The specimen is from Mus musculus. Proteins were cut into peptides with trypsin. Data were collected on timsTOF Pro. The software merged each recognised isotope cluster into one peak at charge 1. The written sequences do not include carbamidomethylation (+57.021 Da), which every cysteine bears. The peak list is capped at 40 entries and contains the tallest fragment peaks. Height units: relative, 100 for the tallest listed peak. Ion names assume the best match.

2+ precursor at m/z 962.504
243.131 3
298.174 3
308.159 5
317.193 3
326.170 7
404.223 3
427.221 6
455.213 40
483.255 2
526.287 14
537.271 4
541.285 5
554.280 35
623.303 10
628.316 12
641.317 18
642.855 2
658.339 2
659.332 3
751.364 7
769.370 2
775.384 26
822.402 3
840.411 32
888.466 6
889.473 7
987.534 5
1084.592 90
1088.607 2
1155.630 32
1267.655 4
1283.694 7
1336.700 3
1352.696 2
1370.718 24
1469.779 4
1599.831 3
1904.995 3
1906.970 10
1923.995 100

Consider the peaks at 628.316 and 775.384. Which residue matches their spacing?
Taking the difference yields 147.068, in agreement with phenylalanine (F), residue mass 147.068.

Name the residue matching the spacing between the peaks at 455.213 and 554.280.
They sit 99.067 apart, and that matches valine (V) (residue mass 99.068).

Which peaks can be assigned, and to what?
y3+ +AAR = 317.19, y4+ +S = 404.22, y5+ +H = 541.29, y6+ +S = 628.32, y7+ +F = 775.38, y8+ +I = 888.47, y9+ +V = 987.53, y10+ +P = 1084.59, y11+ +A = 1155.63, y12+ +Q = 1283.69, y13+ +S = 1370.72, y14+ +V = 1469.78, b3+ +(-17.03)-QTL = 326.17, b4+ +E = 455.21, b5+ +V = 554.28, b6+ +S = 641.32, b7+ +Q = 769.37, b8+ +A = 840.41, y13-H2O+ = 1352.70, b3-H2O+ = 308.16, b6-H2O+ = 623.30, b7-H2O+ = 751.36, b8-H2O+ = 822.40, a3+ = 298.17, a4+ = 427.22, a5+ = 526.29, precursor+ = 1924.00

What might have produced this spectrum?
(-17.03)-QTLEVSQAPVIFSHSAAR
Match confidence: 99%
Not ruled out: none found

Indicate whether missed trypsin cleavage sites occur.
None were missed.

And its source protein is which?
Dipeptidase 3 (Dpep3, Q9DA79), residues 274 to 291.

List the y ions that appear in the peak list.
y3, y4, y5, y6, y7, y8, y9, y10, y11, y12, y13 and y14.